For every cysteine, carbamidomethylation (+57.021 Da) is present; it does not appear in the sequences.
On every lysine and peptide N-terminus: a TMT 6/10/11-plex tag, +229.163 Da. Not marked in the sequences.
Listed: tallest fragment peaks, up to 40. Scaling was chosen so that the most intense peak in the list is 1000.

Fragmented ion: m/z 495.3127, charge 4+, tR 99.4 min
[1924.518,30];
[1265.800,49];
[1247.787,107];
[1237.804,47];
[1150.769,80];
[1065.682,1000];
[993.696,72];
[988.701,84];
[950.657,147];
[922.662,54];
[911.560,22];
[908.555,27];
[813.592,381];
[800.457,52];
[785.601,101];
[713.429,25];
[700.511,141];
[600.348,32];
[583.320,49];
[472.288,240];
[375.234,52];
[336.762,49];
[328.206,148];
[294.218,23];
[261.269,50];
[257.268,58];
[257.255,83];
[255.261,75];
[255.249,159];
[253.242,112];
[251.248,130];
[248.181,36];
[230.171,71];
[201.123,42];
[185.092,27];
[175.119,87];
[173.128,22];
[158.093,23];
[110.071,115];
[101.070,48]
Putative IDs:
* KLIHDISLQPSLR | secure
Mods: only the fixed ones; Calculated monoisotopic mass: 1977.2141 Da; Intensity explained: 71%; Bond coverage: 11 of 12; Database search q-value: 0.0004; Protein: Indoleamine 2,3-dioxygenase 1 (A0A3Q2CRU4); Protein's organism: Cyprinodon variegatus; Order not fixed by the main ion series: S11-L12
Annotated peaks: {"101.07": "imm Q", "110.07": "imm H", "158.09": "y1-NH3", "173.13": "IS-CO internal", "175.12": "y1", "185.09": "PS internal", "201.12": "IS internal", "230.17": "whole tag", "294.22": "b1²⁺", "375.23": "y3", "472.29": "y4", "583.32": "y10²⁺", "600.35": "y5", "700.51": "b2", "713.43": "y6", "785.60": "a3", "800.46": "y7", "813.59": "b3", "922.66": "a4", "950.66": "b4", "1065.68": "b5", "1237.80": "a7", "1247.79": "b7-H2O", "1265.80": "b7"}

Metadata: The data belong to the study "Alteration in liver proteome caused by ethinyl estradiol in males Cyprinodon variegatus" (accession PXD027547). Species of origin: Cyprinodon variegatus. The enzyme used for digestion was trypsin. The mass spectrometer was LTQ Orbitrap Elite.